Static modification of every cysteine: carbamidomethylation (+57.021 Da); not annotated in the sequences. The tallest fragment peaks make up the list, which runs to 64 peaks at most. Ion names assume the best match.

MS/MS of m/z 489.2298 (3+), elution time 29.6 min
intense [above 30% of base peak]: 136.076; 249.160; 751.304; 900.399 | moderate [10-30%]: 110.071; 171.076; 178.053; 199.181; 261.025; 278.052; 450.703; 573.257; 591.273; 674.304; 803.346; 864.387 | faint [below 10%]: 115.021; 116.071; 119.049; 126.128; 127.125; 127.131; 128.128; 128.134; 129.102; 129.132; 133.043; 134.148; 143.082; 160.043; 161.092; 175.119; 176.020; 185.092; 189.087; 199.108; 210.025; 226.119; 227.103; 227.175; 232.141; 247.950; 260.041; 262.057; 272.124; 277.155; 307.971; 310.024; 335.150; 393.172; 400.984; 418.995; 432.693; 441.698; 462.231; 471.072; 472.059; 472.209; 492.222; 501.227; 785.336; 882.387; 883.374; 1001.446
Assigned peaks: 175.119: y1, 335.150: y2, 472.209: y3, 573.257: y4, 674.304: y5, 803.346: y6, 900.399: y7, 450.703: y7^2, 1001.446: y8, 501.227: y8^2, 277.155: b2, 785.336: y6-18, 393.172: y6-18^2, 882.387: y7-18, 883.374: y7-17, 441.698: y7-18^2, 492.222: y8-18^2, 249.160: a2, 161.092: ST-28 internal, 171.076: ST-18 internal, 189.087: ST internal, 199.108: TP internal, 227.103: PE internal, 110.071: imm(H), 133.043: imm(C(cam)), 136.076: imm(Y)
Candidates:
#1 YLSTTPETTHCR	secure, 99%
Chemical formula: C61H96N18O22S | Calculated monoisotopic mass: 1464.6667 Da | Bonds covered: 9 of 11 | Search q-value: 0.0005 | Protein's organism: Mus musculus | Stretches of unproven order: Y1-L2, S3-T4
Likely interfering peptide: LLCETEGR, 2+, precursor 489.24. Ions: 227.175: b2, 232.141: y2, 462.231: y4, 591.273: y5, 751.304: y6, 864.387: y7

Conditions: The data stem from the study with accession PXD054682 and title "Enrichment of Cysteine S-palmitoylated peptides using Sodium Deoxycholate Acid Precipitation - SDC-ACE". Species listed for the study: Acyrthosiphon pisum and Mus musculus. Carbonate membrane enrichment, NEM blocking of free cysteines, Lys-C/trypsin digestion, TMTpro labelling, SDC acid precipitation, DTT de-palmitoylation and iodoacetamide alkylation, high-pH RP fractionation into 20 fractions; nanoLC C18, Orbitrap Exploris 480, HCD. Recorded for this sample: material: tissue membrane protein fraction (pooled TMT mix of six tissues); tmt channels: kidney, heart, brain, liver, brown adipose tissue, white adipose tissue (2 replicates each), tissue mixture; extract: SDC-ACE enriched de-palmitoylated peptides; method: TMTpro labelling, high pH RP fractionation, Orbitrap Exploris 480, HCD; fraction: high pH fraction 03. The enzyme used for digestion was trypsin. Fragmentation used: HCD.